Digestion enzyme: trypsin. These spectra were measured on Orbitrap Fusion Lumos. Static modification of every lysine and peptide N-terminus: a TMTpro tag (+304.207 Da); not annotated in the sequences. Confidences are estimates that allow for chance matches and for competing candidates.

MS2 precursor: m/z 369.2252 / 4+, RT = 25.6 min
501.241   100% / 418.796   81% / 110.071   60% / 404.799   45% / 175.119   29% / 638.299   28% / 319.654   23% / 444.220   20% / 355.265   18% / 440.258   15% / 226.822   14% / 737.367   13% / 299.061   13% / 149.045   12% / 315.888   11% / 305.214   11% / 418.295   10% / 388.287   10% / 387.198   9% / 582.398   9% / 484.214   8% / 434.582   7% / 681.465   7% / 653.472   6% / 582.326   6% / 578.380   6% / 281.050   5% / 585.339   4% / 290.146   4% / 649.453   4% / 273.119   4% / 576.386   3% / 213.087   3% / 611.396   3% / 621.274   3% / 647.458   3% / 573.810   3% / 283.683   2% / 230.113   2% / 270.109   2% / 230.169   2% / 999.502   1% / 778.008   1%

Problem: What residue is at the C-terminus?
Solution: R, arginine.

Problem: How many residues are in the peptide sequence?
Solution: Peptide length = 8 residues.

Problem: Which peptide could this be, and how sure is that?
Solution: KVHGGPDR, probability 99%

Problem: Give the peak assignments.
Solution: imm H 110.071, y1 175.119, int PD 213.087, int GPD 270.109, y2-17 273.119, y2 290.146, cleaved tag 305.214, y6^2+ 319.654, y3 387.198, b2^2+ 418.796, y4 444.220, y5-17 484.214, y5 501.241, y6-17 621.274, y6 638.299, y7 737.367